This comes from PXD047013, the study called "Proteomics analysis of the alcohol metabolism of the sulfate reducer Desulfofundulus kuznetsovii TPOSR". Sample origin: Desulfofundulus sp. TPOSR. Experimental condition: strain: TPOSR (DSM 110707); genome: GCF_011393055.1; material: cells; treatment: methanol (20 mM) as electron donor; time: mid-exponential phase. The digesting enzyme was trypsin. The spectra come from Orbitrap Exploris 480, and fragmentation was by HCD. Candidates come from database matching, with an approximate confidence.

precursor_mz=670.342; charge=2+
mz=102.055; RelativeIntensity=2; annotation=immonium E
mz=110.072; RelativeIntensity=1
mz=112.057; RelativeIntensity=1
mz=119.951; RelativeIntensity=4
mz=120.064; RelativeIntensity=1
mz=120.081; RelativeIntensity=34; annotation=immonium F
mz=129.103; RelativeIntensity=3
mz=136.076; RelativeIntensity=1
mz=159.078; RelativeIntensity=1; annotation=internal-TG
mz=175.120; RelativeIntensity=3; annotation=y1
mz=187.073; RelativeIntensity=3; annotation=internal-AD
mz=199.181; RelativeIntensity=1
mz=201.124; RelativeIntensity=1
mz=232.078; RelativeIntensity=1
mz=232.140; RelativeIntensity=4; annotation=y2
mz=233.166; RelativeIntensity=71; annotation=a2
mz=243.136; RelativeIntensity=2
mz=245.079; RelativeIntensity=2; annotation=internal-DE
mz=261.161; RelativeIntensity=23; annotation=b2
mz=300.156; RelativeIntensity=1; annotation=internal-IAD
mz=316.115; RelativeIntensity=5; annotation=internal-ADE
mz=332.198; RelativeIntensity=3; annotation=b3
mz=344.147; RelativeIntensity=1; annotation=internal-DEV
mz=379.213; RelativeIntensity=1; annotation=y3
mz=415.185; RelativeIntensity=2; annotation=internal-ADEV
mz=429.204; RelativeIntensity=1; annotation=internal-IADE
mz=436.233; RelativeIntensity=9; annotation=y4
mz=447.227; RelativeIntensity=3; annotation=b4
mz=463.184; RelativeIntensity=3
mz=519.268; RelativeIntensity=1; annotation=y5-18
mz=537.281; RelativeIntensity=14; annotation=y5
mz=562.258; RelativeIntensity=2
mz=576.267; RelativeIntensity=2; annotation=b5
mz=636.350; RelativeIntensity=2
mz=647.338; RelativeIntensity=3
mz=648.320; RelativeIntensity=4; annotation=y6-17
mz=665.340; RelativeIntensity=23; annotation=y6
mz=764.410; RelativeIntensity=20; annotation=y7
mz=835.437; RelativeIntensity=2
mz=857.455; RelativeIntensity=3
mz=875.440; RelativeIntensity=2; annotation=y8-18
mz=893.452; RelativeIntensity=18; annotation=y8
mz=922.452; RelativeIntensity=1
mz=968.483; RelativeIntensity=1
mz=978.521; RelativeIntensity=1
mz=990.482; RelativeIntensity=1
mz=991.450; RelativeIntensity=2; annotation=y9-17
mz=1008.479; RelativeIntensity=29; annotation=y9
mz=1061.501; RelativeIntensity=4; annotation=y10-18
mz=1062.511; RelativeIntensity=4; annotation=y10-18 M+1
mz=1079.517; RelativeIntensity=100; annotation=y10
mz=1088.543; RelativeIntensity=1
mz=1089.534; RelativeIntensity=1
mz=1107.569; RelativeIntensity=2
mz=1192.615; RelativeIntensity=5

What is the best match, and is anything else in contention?
1) FIADEVQTGFGR | near certain, 99%

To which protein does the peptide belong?
Putrescine aminotransferase (SAMN02745219_02967, A0A1M6KTR8, Desulfofundulus thermosubterraneus), residues 245 to 256.

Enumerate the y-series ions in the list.
y1, y2, y3, y4, y5, y6, y7, y8, y9 and y10.